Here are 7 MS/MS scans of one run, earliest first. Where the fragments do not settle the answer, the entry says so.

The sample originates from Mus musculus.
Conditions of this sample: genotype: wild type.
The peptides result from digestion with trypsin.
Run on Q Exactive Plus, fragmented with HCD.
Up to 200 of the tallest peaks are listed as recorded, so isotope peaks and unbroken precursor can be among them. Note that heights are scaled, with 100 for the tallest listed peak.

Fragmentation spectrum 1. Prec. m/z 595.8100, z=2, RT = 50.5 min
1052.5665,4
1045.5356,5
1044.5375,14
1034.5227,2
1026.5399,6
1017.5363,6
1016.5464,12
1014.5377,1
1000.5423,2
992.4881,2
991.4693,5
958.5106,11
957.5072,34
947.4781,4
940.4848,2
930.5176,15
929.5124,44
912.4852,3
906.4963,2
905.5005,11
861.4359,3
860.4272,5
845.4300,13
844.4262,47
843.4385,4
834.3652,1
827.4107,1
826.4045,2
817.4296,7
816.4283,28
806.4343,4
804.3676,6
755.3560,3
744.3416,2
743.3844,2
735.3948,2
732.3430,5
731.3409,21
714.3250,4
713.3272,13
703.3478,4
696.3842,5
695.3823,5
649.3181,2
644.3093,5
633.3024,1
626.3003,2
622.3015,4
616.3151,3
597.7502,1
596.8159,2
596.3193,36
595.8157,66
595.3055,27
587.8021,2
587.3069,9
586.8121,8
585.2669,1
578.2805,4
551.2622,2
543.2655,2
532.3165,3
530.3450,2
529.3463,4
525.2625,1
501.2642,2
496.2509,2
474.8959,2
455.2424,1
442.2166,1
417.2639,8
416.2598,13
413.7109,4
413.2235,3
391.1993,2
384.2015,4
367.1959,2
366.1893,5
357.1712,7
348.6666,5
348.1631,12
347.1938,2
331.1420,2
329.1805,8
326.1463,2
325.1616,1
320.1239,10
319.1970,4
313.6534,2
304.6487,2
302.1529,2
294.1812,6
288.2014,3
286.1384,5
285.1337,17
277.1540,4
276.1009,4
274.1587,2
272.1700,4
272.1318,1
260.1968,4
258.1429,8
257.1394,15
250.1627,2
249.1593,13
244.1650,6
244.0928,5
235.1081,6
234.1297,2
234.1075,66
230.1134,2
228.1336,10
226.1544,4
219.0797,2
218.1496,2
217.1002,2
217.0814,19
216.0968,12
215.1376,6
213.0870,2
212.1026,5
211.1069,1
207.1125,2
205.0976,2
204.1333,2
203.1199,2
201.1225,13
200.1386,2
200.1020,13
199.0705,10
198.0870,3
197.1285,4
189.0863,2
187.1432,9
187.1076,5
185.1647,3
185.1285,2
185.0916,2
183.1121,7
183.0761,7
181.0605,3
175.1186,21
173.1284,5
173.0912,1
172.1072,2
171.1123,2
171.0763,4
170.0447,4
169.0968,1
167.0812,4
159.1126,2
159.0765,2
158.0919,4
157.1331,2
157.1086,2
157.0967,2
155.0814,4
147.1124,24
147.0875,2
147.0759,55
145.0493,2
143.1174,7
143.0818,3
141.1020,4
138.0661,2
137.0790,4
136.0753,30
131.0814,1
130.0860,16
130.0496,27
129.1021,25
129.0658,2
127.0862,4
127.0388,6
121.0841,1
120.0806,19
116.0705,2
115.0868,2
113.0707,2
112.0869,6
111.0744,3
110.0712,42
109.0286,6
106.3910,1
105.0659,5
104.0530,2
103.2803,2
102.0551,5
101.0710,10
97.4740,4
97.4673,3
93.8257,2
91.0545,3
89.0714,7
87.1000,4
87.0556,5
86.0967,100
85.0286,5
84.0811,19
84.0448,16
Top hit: RGNNTTSLLSQ - 99%
Peptide ends: one end was not made by the enzyme
Residues whose order the peaks leave open: R1-N4
Explained peaks:
147.0759 y1
234.1075 y2
347.1938 y3
442.2166 b4
543.2655 b5
272.1318 b5^2
644.3093 b6
731.3409 b7
844.4262 b8
957.5072 b9
1044.5375 b10
129.0658 y1-H2O
130.0496 y1-NH3
216.0968 y2-H2O
217.0814 y2-NH3
329.1805 y3-H2O
626.3003 b6-H2O
313.6534 b6-H2O^2
713.3272 b7-H2O
357.1712 b7-H2O^2
413.7109 b8-H2O^2
940.4848 b9-NH3
616.3151 a6
703.3478 a7
816.4283 a8
929.5124 a9
1016.5464 a10
84.0448 imm(Q-NH3)
86.0967 imm(L/I)
87.0556 imm(N)
101.0710 imm(Q)
112.0869 imm(R-NH3)
87.1000 imm(L/I)+i
217.1002 y2-H2O+i
235.1081 y2+i
714.3250 b7-H2O+i
732.3430 b7+i
817.4296 a8+i
845.4300 b8+i
930.5176 a9+i
958.5106 b9+i
1045.5356 b10+i

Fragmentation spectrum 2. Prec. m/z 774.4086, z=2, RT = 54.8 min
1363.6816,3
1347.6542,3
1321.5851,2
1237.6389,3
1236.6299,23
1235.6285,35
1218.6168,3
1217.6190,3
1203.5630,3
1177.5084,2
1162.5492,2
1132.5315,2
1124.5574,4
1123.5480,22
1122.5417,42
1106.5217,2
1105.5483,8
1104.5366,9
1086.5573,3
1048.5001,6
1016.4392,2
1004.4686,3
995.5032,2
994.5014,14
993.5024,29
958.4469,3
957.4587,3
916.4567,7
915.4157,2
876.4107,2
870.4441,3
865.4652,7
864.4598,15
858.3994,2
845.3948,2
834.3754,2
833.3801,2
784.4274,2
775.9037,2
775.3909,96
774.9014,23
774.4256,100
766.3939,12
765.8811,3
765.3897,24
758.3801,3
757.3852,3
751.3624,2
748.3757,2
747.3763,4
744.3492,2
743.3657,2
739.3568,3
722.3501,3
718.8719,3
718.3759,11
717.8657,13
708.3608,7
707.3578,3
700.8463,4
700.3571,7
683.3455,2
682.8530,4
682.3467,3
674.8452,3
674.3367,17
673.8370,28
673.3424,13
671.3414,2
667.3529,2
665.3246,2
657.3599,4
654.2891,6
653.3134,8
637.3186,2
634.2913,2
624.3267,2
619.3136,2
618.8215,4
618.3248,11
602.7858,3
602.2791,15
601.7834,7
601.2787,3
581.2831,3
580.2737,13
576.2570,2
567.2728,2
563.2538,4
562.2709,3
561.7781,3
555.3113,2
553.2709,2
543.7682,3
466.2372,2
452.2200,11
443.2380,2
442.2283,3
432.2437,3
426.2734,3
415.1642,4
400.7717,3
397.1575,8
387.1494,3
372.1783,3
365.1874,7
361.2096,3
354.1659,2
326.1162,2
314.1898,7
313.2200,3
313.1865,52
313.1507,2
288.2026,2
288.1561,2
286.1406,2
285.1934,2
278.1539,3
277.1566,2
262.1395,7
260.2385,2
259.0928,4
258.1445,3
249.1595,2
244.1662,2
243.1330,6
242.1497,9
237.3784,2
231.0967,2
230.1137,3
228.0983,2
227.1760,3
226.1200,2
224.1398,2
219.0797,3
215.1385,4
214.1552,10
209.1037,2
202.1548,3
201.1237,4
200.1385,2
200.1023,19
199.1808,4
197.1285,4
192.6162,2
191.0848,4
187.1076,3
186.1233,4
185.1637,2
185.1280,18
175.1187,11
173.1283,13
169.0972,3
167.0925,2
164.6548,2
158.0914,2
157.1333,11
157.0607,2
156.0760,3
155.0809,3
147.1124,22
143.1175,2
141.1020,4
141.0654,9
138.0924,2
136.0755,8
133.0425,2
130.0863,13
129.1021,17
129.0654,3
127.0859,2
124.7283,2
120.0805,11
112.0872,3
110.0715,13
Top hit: IAQLEEVK(cam)QSSMK - 75%; or other - 25%
Explained peaks:
147.1124 y1
278.1539 y2
365.1874 y3
452.2200 y4
580.2737 y5
765.3897 y6
864.4598 y7
993.5024 y8
1122.5417 y9
561.7781 y9^2
1235.6285 y10
618.3248 y10^2
1363.6816 y11
682.3467 y11^2
717.8657 y12^2
185.1280 b2
313.1865 b3
426.2734 b4
555.3113 b5
129.1021 y1-H2O
130.0863 y1-NH3
562.2709 y5-H2O
563.2538 y5-NH3
747.3763 y6-H2O
1104.5366 y9-H2O
553.2709 y9-NH3^2
1217.6190 y10-H2O
1218.6168 y10-NH3
673.3424 y11-H2O^2
673.8370 y11-NH3^2
157.1333 a2
285.1934 a3
191.0848 internal SM-CO
200.1023 internal AQ
214.1552 internal QL-CO
215.1385 internal LE-CO
219.0797 internal SM
231.0967 internal EE-CO
242.1497 internal QL
243.1330 internal LE
259.0928 internal EE
354.1659 internal LEE-H2O
372.1783 internal LEE
442.2283 internal AQLE
314.1898 b3+i
618.8215 y10^2+i
674.3367 y11-NH3^2+i
682.8530 y11^2+i
748.3757 y6-H2O+i
766.3939 y6+i
865.4652 y7+i
994.5014 y8+i
995.5032 y8+2i
1105.5483 y9-H2O+i
1123.5480 y9+i
1124.5574 y9+2i
1236.6299 y10+i
1237.6389 y10+2i

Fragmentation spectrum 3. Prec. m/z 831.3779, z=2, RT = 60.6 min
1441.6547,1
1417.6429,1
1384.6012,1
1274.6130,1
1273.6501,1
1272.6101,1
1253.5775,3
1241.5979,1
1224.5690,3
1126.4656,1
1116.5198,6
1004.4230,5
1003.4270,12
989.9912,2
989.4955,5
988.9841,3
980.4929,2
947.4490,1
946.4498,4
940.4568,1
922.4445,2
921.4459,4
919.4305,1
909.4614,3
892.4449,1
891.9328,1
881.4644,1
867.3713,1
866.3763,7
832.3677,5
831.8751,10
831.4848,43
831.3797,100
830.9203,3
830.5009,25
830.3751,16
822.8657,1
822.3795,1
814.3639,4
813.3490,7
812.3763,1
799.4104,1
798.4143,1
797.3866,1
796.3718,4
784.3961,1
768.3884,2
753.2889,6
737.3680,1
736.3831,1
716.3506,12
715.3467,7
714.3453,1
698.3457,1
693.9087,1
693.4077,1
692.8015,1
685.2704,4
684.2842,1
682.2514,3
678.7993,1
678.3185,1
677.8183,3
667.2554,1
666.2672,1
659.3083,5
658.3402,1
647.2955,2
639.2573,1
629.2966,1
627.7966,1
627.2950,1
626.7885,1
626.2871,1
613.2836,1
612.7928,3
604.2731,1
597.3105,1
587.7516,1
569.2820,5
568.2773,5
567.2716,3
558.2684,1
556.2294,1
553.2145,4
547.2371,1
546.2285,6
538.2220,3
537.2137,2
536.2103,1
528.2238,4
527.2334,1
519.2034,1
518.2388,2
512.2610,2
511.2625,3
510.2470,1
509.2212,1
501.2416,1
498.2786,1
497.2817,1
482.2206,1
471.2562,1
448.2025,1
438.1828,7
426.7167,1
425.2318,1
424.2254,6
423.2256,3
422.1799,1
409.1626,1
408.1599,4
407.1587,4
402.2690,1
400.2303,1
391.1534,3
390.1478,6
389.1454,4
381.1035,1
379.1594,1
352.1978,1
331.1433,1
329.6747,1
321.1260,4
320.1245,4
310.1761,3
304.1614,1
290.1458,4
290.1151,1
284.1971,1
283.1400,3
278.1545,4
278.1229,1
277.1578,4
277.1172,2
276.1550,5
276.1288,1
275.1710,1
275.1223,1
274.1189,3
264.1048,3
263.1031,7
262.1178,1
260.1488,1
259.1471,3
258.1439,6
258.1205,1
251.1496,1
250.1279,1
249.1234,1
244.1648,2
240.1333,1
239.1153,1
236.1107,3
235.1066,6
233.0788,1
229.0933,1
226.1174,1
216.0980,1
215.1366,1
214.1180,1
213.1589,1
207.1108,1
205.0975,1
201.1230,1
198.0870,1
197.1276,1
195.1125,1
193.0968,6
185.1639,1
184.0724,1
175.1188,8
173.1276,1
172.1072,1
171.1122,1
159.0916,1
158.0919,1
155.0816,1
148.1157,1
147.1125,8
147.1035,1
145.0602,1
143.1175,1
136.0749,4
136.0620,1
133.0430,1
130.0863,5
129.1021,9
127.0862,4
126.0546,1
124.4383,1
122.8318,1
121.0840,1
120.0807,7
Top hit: (cam)-YSTHLHLAEDC(cam)MK - 90%
Residues whose order the peaks leave open: none
Explained peaks:
147.1125 y1
278.1545 y2
438.1828 y3
553.2145 y4
682.2514 y5
753.2889 y6
866.3763 y7
1003.4270 y8
1116.5198 y9
1253.5775 y10
627.2950 y10^2
677.8183 y11^2
1441.6547 y12
546.2285 b4
659.3083 b5
796.3718 b6
909.4614 b7
980.4929 b8
1224.5690 b10
612.7928 b10^2
1384.6012 b11
692.8015 b11^2
129.1021 y1-H2O
130.0863 y1-NH3
290.1151 b2-H2O
528.2238 b4-H2O
193.0968 a1
518.2388 a4
881.4644 a7
822.3795 precursor-H2O^2
822.8657 precursor-NH3^2
831.3797 precursor^2
352.1978 internal THL
133.0430 imm(C(cam))
136.0749 imm(Y)
148.1157 y1+i
547.2371 b4+i
627.7966 y10^2+i
678.3185 y11^2+i
831.8751 precursor^2+i
1004.4230 y8+i

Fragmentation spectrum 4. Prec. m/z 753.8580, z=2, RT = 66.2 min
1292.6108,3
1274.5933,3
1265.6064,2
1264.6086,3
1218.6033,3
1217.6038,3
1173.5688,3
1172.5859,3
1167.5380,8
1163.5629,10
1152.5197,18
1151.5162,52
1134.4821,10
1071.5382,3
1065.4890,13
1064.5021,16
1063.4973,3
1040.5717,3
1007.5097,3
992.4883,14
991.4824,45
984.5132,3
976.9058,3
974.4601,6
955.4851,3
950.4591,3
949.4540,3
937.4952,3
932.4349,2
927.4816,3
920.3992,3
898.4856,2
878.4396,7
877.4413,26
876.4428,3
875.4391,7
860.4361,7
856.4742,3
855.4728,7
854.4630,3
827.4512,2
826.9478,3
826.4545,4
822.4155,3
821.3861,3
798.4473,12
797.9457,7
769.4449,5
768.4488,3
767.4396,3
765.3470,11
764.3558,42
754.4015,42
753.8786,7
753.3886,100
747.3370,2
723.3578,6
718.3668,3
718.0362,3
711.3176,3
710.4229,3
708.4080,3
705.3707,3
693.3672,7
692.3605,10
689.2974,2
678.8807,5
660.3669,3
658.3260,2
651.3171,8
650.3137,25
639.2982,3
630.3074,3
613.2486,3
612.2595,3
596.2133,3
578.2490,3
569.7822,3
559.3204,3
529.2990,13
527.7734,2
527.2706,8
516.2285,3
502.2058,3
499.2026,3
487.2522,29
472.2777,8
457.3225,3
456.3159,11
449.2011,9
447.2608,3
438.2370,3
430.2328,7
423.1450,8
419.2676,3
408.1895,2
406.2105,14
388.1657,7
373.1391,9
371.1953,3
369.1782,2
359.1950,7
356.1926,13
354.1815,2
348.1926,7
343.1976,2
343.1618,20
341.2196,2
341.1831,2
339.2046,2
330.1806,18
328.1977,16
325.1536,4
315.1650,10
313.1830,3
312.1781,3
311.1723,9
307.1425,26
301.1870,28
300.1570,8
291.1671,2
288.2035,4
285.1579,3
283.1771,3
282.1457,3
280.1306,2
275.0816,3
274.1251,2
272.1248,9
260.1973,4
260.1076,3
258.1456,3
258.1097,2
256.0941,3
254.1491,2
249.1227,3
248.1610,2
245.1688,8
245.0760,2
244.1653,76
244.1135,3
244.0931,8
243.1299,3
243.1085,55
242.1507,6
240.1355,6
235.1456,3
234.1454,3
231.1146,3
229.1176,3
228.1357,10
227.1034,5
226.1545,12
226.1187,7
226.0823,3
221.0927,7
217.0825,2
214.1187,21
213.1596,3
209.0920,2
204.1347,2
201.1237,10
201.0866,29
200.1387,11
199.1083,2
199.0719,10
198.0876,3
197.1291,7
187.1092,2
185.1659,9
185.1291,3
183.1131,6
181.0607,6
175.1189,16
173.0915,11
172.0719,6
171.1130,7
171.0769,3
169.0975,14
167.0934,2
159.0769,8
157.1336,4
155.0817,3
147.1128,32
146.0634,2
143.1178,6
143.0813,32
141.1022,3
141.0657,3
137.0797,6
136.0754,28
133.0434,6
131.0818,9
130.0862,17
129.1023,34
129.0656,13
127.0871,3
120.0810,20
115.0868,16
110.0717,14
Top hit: AGNLC(cam)NLNYGEGPK - 99%
Peptide ends: one end was not made by the enzyme
Residues whose order the peaks leave open: A1-G2
Explained peaks:
147.1128 y1
244.1653 y2
301.1870 y3
430.2328 y4
487.2522 y5
650.3137 y6
764.3558 y7
877.4413 y8
991.4824 y9
1151.5162 y10
1264.6086 y11
129.0656 b2
243.1085 b3
356.1926 b4
516.2285 b5
129.1023 y1-H2O
130.0862 y1-NH3
226.1545 y2-H2O
283.1771 y3-H2O
747.3370 y7-NH3
974.4601 y9-NH3
1134.4821 y10-NH3
226.0823 b3-NH3
612.2595 b6-H2O
328.1977 a4
244.0931 internal GEG
285.1579 internal GNL
388.1657 internal NLC(cam)
502.2058 internal NLC(cam)N
133.0434 imm(C(cam))
136.0754 imm(Y)
137.0797 imm(Y)+i
244.1135 b3+i
245.1688 y2+i
651.3171 y6+i
878.4396 y8+i
992.4883 y9+i
1152.5197 y10+i
1265.6064 y11+i

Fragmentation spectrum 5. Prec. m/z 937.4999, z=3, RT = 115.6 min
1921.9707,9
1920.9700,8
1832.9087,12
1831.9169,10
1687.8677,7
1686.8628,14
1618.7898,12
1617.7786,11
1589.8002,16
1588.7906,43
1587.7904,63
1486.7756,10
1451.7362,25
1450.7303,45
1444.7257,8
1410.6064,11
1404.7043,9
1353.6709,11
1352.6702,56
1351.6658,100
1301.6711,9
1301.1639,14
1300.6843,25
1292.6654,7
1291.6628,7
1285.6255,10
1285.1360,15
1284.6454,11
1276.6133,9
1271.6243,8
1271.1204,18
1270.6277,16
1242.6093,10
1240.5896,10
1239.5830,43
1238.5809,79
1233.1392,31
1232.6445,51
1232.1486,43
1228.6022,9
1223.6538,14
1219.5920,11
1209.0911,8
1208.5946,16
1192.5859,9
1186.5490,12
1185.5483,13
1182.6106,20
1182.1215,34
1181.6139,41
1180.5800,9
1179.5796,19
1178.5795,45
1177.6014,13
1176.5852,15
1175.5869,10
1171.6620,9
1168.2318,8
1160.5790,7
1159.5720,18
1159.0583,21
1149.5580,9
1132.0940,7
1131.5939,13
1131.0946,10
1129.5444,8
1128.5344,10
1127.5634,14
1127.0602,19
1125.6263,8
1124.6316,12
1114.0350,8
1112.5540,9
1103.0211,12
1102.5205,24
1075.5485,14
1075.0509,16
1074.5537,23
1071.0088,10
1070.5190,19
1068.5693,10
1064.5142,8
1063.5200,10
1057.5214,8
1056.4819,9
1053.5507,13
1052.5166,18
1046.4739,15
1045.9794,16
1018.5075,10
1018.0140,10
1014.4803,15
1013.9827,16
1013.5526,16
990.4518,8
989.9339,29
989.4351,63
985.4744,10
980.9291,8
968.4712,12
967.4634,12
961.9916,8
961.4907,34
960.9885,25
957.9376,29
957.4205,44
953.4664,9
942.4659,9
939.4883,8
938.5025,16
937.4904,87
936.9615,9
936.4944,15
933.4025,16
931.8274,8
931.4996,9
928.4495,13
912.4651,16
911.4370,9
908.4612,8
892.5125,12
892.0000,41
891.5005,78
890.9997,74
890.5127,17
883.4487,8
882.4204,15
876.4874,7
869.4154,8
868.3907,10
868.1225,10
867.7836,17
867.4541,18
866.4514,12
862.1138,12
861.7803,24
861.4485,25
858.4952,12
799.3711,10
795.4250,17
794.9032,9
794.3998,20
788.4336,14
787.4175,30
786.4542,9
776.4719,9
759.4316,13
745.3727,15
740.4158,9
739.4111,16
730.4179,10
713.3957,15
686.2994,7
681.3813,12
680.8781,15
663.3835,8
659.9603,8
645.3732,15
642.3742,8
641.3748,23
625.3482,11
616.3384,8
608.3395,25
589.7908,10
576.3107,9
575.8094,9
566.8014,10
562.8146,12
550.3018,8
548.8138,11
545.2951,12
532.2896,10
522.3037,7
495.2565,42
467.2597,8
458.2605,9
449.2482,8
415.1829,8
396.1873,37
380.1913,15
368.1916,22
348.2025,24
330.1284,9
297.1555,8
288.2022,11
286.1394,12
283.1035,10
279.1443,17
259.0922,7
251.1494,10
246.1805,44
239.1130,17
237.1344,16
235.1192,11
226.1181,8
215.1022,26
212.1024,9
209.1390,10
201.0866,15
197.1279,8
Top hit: PIHTTILNPHVHVIGEDAAC(cam)IAYIR - 99%
Residues whose order the peaks leave open: P1-I2, G15-E16, D17-A18, C20-I21, A22-Y23, I24-R25
Explained peaks:
288.2022 y2
522.3037 y4
795.4250 y6
866.4514 y7
1052.5166 y9
1238.5809 y11
1351.6658 y12
1450.7303 y13
1587.7904 y14
794.3998 y14^2
1686.8628 y15
912.4651 y16^2
1920.9700 y17
960.9885 y17^2
1018.0140 y18^2
1074.5537 y19^2
1131.0946 y20^2
1181.6139 y21^2
1232.1486 y22^2
1300.6843 y23^2
867.4541 y23^3
348.2025 b3
449.2482 b4
550.3018 b5
663.3835 b6
776.4719 b7
890.5127 b8
1124.6316 b10
562.8146 b10^2
680.8781 b12^2
730.4179 b13^2
1291.6628 y23-H2O^2
532.2896 b5-H2O
645.3732 b6-H2O
931.4996 precursor-H2O^3
937.4904 precursor^3
415.1829 internal IGED
681.3813 b12^2+i
794.9032 y14^2+i
867.7836 y23^3+i
868.1225 y23^3+2i
931.8274 precursor-H2O^3+i
961.4907 y17^2+i
961.9916 y17^2+2i
1018.5075 y18^2+i
1075.0509 y19^2+i
1075.5485 y19^2+2i
1125.6263 b10+i
1131.5939 y20^2+i
1132.0940 y20^2+2i
1182.1215 y21^2+i
1232.6445 y22^2+i
1233.1392 y22^2+2i
1239.5830 y11+i
1240.5896 y11+2i
1352.6702 y12+i
1353.6709 y12+2i
1451.7362 y13+i
1588.7906 y14+i
1589.8002 y14+2i
1687.8677 y15+i
1921.9707 y17+i

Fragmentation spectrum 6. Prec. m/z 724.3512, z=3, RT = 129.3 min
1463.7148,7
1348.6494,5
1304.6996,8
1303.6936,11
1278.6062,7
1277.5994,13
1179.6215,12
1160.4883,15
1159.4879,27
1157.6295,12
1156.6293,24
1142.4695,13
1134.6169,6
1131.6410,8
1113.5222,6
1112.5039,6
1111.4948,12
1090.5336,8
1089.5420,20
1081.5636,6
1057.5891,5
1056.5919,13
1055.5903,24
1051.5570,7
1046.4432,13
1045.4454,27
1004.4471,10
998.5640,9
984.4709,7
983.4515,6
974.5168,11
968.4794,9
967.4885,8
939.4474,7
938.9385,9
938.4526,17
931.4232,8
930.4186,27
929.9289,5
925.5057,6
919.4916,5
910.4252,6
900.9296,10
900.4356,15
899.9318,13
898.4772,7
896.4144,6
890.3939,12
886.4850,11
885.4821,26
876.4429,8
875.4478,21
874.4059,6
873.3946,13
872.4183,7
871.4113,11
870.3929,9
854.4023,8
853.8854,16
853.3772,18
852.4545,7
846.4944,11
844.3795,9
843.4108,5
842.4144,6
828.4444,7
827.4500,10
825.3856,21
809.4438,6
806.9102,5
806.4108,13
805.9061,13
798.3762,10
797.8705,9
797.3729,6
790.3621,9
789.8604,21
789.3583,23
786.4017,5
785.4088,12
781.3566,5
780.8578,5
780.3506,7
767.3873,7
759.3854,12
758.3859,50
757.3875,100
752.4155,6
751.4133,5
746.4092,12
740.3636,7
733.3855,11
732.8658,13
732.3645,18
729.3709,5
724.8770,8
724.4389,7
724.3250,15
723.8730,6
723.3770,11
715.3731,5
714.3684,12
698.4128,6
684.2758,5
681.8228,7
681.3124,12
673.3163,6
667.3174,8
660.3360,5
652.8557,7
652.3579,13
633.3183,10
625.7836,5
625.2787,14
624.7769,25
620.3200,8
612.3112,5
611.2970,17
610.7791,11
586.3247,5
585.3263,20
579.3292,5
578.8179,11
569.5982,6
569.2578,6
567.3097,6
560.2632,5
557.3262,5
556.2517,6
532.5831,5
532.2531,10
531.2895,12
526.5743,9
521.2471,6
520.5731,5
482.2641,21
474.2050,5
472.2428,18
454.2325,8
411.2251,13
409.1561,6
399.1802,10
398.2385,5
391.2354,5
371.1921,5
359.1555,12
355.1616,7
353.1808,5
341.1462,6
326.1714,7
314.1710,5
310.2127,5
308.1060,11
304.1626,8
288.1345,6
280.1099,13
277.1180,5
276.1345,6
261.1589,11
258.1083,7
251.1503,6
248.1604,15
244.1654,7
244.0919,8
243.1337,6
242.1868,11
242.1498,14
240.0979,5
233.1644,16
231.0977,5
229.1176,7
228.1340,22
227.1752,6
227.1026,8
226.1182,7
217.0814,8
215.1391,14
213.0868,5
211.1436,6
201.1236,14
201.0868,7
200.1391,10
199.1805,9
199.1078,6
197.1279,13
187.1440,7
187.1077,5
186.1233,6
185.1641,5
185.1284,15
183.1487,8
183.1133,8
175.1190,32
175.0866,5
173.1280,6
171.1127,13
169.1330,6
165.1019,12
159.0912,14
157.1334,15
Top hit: DQIGM(ox)FC(cam)FTGLKPEQVER - 99%
Peptide ends: one end was not made by the enzyme
Residues whose order the peaks leave open: D1-Q2, I3-M5, Q15-V16
Explained peaks:
175.1190 y1
304.1626 y2
531.2895 y4
660.3360 y5
757.3875 y6
885.4821 y7
998.5640 y8
1055.5903 y9
1156.6293 y10
578.8179 y10^2
1303.6936 y11
652.3579 y11^2
1463.7148 y12
732.3645 y12^2
805.9061 y13^2
244.0919 b2
740.3636 y6-NH3
355.1616 internal PEQ
409.1561 internal C(cam)FT
454.2325 internal PEQV
652.8557 y11^2+i
732.8658 y12^2+i
758.3859 y6+i
759.3854 y6+2i
806.4108 y13^2+i
806.9102 y13^2+2i
886.4850 y7+i
1056.5919 y9+i
1057.5891 y9+2i
1157.6295 y10+i
1304.6996 y11+i

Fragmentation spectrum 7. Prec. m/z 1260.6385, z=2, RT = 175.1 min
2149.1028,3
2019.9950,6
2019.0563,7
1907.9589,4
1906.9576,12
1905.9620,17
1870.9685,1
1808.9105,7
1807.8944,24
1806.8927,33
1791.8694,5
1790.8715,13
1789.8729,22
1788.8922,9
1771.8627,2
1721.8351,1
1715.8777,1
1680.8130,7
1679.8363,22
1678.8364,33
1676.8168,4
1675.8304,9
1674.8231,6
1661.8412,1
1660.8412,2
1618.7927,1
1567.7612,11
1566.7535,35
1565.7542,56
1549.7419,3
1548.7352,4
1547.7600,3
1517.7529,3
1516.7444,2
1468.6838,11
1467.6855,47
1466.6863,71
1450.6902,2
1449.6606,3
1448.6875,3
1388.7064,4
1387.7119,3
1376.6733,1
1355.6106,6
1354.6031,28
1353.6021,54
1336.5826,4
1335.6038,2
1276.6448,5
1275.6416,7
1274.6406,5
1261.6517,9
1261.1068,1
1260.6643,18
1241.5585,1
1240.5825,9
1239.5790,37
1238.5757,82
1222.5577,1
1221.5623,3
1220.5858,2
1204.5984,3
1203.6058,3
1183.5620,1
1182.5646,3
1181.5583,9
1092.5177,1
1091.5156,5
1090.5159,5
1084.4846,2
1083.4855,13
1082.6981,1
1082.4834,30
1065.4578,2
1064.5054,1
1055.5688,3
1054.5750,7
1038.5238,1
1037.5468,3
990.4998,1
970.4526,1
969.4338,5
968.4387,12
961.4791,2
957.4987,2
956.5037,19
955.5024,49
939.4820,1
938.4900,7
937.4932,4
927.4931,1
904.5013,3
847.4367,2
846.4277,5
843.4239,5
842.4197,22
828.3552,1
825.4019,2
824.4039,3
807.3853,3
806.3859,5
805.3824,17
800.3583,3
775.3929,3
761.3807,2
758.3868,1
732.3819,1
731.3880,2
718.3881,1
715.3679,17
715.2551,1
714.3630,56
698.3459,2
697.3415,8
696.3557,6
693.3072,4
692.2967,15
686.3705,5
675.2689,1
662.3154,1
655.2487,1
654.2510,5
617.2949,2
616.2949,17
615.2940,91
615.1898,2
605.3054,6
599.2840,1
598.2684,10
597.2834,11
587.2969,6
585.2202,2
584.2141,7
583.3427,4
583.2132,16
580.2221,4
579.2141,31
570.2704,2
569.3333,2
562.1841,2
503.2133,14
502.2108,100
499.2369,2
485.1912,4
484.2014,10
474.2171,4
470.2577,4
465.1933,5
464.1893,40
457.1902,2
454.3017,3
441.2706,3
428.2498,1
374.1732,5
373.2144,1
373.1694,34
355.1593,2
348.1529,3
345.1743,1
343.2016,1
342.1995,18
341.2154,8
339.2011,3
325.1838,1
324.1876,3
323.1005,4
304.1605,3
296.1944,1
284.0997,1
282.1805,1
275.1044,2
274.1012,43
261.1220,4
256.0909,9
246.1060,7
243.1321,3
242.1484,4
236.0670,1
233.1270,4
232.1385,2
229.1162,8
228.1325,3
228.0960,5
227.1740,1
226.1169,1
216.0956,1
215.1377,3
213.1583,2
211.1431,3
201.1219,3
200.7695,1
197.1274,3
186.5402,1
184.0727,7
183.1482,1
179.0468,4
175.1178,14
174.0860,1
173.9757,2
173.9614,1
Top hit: SE(cam)VELVQLVIDGVNYLIDC(cam)ER - 40%; or (cam)-SEVELVQLVIDGVNYLIDC(cam)ER - 20%; or other - 40%
Localization is not certain.
Explained peaks (best match):
175.1178 y1
304.1605 y2
464.1893 y3
579.2141 y4
692.2967 y5
805.3824 y6
968.4387 y7
1082.4834 y8
1181.5583 y9
1238.5757 y10
1353.6021 y11
1466.6863 y12
1565.7542 y13
1678.8364 y14
1806.8927 y15
1905.9620 y16
2019.0563 y17
274.1012 b2
373.1694 b3
502.2108 b4
615.2940 b5
714.3630 b6
842.4197 b7
955.5024 b8
1054.5750 b9
1715.8777 b15
562.1841 y4-NH3
675.2689 y5-NH3
1065.4578 y8-NH3
1336.5826 y11-NH3
1448.6875 y12-H2O
1449.6606 y12-NH3
1548.7352 y13-NH3
1788.8922 y15-H2O
1789.8729 y15-NH3
256.0909 b2-H2O
355.1593 b3-H2O
484.2014 b4-H2O
597.2834 b5-H2O
696.3557 b6-H2O
824.4039 b7-H2O
937.4932 b8-H2O
1037.5468 b9-NH3
246.1060 a2
345.1743 a3
474.2171 a4
587.2969 a5
686.3705 a6
201.1219 internal VE-CO
213.1583 internal LV
215.1377 internal EL-CO
227.1740 internal LI
228.1325 internal VQ
229.1162 internal VE
242.1484 internal QL
243.1321 internal EL
324.1876 internal VEL-H2O
341.2154 internal LVQ
342.1995 internal VEL
441.2706 internal VELV
454.3017 internal LVQL
470.2577 internal ELVQ
275.1044 b2+i
343.2016 internal VEL+i
374.1732 b3+i
465.1933 y3+i
503.2133 b4+i
580.2221 y4+i
616.2949 b5+i
617.2949 b5+2i
715.3679 b6+i
806.3859 y6+i
807.3853 y6+2i
825.4019 b7-H2O+i
843.4239 b7+i
956.5037 b8+i
957.4987 b8+2i
969.4338 y7+i
1083.4855 y8+i
1084.4846 y8+2i
1182.5646 y9+i
1183.5620 y9+2i
1239.5790 y10+i
1240.5825 y10+2i
1354.6031 y11+i
1355.6106 y11+2i
1467.6855 y12+i
1468.6838 y12+2i
1549.7419 y13-NH3+i
1566.7535 y13+i
1567.7612 y13+2i
1679.8363 y14+i
1790.8715 y15-NH3+i
1791.8694 y15-NH3+2i
1807.8944 y15+i
1808.9105 y15+2i
1906.9576 y16+i
1907.9589 y16+2i